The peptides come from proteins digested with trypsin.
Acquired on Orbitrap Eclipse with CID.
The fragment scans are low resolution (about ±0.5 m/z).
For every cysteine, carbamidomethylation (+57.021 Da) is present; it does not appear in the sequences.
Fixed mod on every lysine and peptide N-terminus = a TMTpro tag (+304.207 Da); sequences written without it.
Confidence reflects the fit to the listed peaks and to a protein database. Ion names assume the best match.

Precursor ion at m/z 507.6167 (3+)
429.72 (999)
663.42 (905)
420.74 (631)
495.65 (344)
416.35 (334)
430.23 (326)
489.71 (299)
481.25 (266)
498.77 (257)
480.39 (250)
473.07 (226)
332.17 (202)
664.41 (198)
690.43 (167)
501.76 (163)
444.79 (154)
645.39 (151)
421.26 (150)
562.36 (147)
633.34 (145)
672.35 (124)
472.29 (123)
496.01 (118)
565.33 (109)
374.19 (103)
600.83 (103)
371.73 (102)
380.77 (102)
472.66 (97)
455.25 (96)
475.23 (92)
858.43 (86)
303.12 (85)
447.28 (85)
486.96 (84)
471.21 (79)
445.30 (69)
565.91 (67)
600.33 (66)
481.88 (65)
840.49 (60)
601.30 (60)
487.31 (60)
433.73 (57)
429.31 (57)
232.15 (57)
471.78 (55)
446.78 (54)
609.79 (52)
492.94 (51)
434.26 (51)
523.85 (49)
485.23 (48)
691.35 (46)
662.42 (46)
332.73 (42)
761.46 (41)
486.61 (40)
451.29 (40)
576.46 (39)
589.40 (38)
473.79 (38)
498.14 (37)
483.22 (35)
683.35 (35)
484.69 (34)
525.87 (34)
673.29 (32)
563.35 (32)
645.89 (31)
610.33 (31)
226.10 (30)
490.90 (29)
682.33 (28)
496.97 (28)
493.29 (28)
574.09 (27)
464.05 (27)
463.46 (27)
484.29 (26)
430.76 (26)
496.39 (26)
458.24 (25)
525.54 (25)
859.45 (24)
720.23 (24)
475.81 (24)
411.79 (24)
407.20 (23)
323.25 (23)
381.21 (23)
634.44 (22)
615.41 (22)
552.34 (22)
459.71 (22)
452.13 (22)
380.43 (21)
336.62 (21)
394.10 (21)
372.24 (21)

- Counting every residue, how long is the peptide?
  It has 14 residues.

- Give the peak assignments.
  232.15 y2 +GR, 303.12 y3 +A, 374.19 y4 +A, 475.23 y5 +T, 633.34 y7 +GT, 690.43 y8 +G, 761.46 y9 +A, 858.43 y10 +P, 429.72 y10(2+), 480.39 y11(2+) +T, 562.36 b3 +SAV, 663.42 b4 +T, 416.35 b6(2+) +PA, 444.79 b7(2+) +G, 672.35 y8-H2O, 420.74 y10-H2O(2+), 600.83 b11-H2O(2+), 565.33 y13(2+) or b10-H2O(2+), 645.39 b12(2+) or b4-H2O, 501.76 precursor-H2O(3+), 563.35 b3 iso1, 634.44 y7 iso1, 664.41 b4 iso1, 691.35 y8 iso1, 859.45 y10 iso1

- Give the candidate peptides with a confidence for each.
  SAVTPAGGTTAAGR
Reliability: 99%